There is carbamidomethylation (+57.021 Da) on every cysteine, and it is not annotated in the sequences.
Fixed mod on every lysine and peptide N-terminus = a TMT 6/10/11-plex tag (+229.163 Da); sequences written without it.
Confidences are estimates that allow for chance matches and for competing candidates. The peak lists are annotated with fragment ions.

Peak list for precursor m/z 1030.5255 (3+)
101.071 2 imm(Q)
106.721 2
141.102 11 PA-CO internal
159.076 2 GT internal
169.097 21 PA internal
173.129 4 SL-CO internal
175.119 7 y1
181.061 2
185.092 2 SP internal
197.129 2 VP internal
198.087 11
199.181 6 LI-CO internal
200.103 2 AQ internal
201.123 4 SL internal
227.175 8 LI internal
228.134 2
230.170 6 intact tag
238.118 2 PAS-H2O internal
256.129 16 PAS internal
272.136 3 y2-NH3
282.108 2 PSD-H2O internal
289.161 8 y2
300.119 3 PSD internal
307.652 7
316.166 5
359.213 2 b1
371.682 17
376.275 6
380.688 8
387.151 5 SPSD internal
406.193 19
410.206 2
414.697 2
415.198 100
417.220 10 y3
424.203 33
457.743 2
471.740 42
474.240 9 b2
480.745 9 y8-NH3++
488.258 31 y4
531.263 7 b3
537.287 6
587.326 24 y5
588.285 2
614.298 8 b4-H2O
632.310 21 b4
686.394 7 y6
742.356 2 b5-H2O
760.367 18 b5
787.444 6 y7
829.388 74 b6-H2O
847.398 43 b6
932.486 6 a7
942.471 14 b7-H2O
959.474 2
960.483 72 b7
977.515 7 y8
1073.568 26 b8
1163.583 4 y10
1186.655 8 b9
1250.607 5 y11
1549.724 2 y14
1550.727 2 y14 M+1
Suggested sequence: EDGTQSLIIVPASPSDSGEW[Trp->Kynurenin]TVVAQNR - highly likely, 90%
PTMs: oxidation to kynurenine on W20; Elemental formula: C129[13C]4H214N35[15N]O48; Share of listed intensity explained: 66%; Cleavages seen: 20 of 26; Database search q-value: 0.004; Taxon: Mus musculus; Precursor neutral mass: 3088.555 Da; Order taken from the database: V10-S13, P14-D16, G18-E19

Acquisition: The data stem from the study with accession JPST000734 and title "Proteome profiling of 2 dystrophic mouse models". Organism of origin: Mus musculus. Recorded for this sample: strain: C57BL/6 background; material: tibialis anterior muscle; health: mixed: healthy and Duchenne muscular dystrophy models; time: 16 weeks of age; multiplexed genotypes: wild type, mdx, mdx52 (3 mice each); fraction: IEF fraction 05. Proteolysis was carried out with trypsin. The mass spectrometer used was Q Exactive, with HCD as the fragmentation method.